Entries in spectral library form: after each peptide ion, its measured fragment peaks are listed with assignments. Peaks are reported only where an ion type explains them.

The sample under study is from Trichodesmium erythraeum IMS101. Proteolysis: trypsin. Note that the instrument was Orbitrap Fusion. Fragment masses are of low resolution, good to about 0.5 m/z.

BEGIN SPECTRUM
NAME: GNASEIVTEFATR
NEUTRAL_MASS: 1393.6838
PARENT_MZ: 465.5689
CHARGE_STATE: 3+
158.04 : 165 y_1-NH3
172.02 : 217 b_2
175.10 : 487 y_1
276.17 : 255 y_2
313.14 : 152 b_4-NH3
330.17 : 159 b_4 or y_3-NH3
347.14 : 277 y_3
441.09 : 155 b_5-H2O
451.18 : 152 b_9++
494.26 : 999 y_4
495.20 : 336 y_4 13C
605.26 : 913 y_5-H2O
623.28 : 421 y_5
624.28 : 204 y_5 13C
724.36 : 847 y_6
725.29 : 410 y_6 13C
823.41 : 292 y_7
901.42 : 192 b_9
END SPECTRUM
P(correct): 0.99

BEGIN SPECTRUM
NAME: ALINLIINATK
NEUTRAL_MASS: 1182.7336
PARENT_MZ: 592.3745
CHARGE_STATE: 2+
157.04 : 999 a_2
185.07 : 545 b_2
248.12 : 307 y_2
319.14 : 270 y_3
412.19 : 347 b_4
416.22 : 327 y_4-NH3
433.24 : 404 y_4
546.31 : 989 y_5
641.29 : 199 y_6-H2O
659.37 : 793 y_6
660.34 : 283 y_6 13C
772.46 : 481 y_7
886.49 : 644 y_8
887.50 : 270 y_8 13C
999.57 : 456 y_9
END SPECTRUM
P(correct): 0.99

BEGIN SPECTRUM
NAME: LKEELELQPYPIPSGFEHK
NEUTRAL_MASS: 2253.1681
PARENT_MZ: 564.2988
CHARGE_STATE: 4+
136.06 : 137 imm. Y
225.12 : 69 b_2-NH3
242.18 : 90 b_2
284.12 : 139 y_2
401.18 : 133 y_7++
506.25 : 80 y_9++
585.29 : 72 a_5
599.25 : 101 y_5-H2O
613.30 : 85 b_5
617.29 : 85 y_5
724.36 : 144 b_6-H2O
742.38 : 293 b_6
743.33 : 146 b_6 13C
783.34 : 119 y_7-H2O
801.33 : 999 y_7
802.36 : 417 y_7 13C
855.45 : 131 b_7
1011.45 : 357 y_9
1012.47 : 216 y_9 13C
END SPECTRUM
P(correct): 0.99